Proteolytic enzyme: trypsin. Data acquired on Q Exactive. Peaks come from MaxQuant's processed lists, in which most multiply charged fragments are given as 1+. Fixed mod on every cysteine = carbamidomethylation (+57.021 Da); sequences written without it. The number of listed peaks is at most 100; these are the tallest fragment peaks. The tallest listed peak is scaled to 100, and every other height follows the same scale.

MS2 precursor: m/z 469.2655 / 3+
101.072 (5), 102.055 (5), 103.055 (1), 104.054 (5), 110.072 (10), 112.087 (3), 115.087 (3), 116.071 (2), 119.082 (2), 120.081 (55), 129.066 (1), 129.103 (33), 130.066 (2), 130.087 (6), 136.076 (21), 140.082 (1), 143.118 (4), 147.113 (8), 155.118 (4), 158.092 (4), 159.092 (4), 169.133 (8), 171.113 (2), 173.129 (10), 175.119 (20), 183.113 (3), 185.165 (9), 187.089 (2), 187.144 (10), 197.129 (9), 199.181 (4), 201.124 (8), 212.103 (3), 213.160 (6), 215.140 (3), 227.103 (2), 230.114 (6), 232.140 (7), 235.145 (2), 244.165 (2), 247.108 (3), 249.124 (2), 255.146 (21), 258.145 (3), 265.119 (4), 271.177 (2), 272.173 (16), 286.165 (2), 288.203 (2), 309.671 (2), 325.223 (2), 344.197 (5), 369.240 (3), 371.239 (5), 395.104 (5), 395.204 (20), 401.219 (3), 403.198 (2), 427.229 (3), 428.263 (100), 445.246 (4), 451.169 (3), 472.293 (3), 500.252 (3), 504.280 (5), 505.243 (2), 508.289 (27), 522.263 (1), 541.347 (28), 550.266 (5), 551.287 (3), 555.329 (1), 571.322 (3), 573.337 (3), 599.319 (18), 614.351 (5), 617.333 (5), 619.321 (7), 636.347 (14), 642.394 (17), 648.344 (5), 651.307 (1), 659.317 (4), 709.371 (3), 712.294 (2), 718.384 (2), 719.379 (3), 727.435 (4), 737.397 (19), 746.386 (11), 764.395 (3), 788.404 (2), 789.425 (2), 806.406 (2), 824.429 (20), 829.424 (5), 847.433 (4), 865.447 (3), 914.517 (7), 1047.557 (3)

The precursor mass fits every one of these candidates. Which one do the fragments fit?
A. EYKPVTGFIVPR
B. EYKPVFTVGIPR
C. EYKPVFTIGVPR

Choice C, EYKPVFTIGVPR.

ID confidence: near certain, 99%
Ion assignments:
* 428.263 = y4
* 120.081 = imm. F
* 541.347 = y5
* 255.146 = y2-NH3
* 136.076 = imm. Y
* 175.119 = y1
* 599.319 = b5-H2O
* 642.394 = y6
* 272.173 = y2
* 746.386 = b6-H2O
* 187.144 = int(TI-CO)
* 197.129 = int(PV)
* 169.133 = int(PV-CO)
* 344.197 = int(PVF)
* 371.239 = y3
* 102.055 = a1
* 617.333 = b5
* 265.119 = a2
* 847.433 = b7-H2O
* 158.092 = y1-NH3
* 445.246 = int(PVFT)
* 143.118 = int(IG-CO)
* 865.447 = b7
* 764.395 = b6
* 472.293 = int(KPVF)
* 215.140 = int(TI)
* 500.252 = b4-H2O
* 112.087 = imm. R-NH3
* 171.113 = int(IG)
* 325.223 = int(KPV)
* 271.177 = y5(2+)
* 249.124 = int(FT)
* 403.198 = b3-H2O